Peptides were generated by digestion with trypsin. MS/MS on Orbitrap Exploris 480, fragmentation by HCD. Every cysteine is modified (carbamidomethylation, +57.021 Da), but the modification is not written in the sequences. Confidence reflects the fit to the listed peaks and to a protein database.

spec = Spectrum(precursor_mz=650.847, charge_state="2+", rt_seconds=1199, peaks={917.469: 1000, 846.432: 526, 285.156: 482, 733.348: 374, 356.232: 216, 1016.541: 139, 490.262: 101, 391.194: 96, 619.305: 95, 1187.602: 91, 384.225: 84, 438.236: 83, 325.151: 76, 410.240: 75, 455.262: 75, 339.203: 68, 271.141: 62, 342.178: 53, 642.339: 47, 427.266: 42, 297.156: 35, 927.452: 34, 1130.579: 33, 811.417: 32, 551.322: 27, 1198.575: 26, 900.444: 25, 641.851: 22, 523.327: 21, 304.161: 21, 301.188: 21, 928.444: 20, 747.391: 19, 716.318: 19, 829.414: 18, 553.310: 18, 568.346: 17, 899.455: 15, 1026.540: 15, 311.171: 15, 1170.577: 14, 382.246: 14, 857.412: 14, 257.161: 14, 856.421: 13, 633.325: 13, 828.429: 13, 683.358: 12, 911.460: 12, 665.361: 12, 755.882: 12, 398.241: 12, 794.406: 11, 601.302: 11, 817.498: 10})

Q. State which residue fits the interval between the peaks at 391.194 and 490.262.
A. Peak-to-peak difference 99.068; matches valine (V), residue mass 99.068.

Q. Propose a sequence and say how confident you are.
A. LGNVALNEVSER
Match confidence: confident, 99%

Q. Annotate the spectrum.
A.
y8: 917.469
y7: 846.432
b3: 285.156
y6: 733.348
a4: 356.232
y9: 1016.541
y4: 490.262
y3: 391.194
y5: 619.305
y11: 1187.602
b4: 384.225
b5-NH3: 438.236
b5: 455.262
GNV internal: 271.141
GNVA internal: 342.178
prec-NH3^2: 642.339
a5: 427.266
y10: 1130.579
b6-NH3: 551.322
y8-NH3: 900.444
y2: 304.161
y6-NH3: 716.318
b6: 568.346
y8-H2O: 899.455
y11-NH3: 1170.577
a3: 257.161
y7-H2O: 828.429
b7-NH3: 665.361
NVAL internal: 398.241
b8-NH3: 794.406

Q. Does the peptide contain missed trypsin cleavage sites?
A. No, none.

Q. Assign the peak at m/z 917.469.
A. Ion y8 is the peak at m/z 917.469: the last 8 residues (ALNEVSER), charge 1+.

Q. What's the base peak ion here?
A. The peak at m/z 917.469 is y8: the last 8 residues (ALNEVSER), charge 1+.